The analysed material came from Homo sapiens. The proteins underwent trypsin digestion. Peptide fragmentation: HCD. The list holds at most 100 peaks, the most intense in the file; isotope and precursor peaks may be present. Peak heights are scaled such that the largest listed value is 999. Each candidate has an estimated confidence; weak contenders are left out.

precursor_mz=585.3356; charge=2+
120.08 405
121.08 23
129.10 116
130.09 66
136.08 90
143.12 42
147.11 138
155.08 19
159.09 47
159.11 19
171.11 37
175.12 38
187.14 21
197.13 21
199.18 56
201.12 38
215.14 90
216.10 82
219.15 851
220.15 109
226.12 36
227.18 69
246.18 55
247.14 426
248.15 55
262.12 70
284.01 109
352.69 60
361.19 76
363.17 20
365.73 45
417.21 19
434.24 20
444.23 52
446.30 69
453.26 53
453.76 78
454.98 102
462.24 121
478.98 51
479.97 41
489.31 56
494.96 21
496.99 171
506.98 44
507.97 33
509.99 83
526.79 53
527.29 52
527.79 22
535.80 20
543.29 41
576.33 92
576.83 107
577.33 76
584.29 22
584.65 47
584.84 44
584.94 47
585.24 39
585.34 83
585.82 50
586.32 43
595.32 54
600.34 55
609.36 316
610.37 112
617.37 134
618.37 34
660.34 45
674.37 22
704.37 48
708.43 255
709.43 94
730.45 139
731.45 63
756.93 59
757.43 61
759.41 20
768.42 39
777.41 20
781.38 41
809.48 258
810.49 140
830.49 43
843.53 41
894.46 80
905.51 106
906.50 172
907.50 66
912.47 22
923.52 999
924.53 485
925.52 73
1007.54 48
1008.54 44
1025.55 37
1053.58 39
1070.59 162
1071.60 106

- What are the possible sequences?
  #1 VFNTVYSLVK 99%

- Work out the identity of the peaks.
  120.08 = F immonium, 121.08 = F immonium 13C, 129.10 = y(1)-H2O, 130.09 = y(1)-NH3, 136.08 = Y immonium, 147.11 = y(1), 201.12 = internal TV, 216.10 = internal NT, 219.15 = a(2), 220.15 = a(2) 13C, 246.18 = y(2), 247.14 = b(2), 248.15 = b(2) 13C, 262.12 = internal FN, 361.19 = b(3), 363.17 = internal FNT, 434.24 = a(4), 444.23 = b(4)-H2O, 446.30 = y(4), 453.26 = y(8)-H2O(2+), 453.76 = y(8)-NH3(2+), 462.24 = b(4), 526.79 = y(9)-H2O(2+), 527.29 = y(9)-H2O(2+) 13C, 527.79 = y(9)-H2O(2+) 13C2, 535.80 = y(9)(2+), 543.29 = b(5)-H2O, 576.33 = p-H2O(2+), 576.83 = p-H2O(2+) 13C, 609.36 = y(5), 610.37 = y(5) 13C, 708.43 = y(6), 709.43 = y(6) 13C, 809.48 = y(7), 810.49 = y(7) 13C, 905.51 = y(8)-H2O, 906.50 = y(8)-NH3, 907.50 = y(8)-NH3 13C, 923.52 = y(8), 924.53 = y(8) 13C, 925.52 = y(8) 13C2, 1070.59 = y(9), 1071.60 = y(9) 13C

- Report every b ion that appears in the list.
  b2, b3 and b4.

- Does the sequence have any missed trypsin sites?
  Missed sites: 0.

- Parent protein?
  E3 SUMO-protein ligase KIAA1586 (KIAA1586, Q9HCI6), residues 249 to 258.

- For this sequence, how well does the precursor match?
  Theory gives m/z 585.3319; the error is then +6.4 ppm.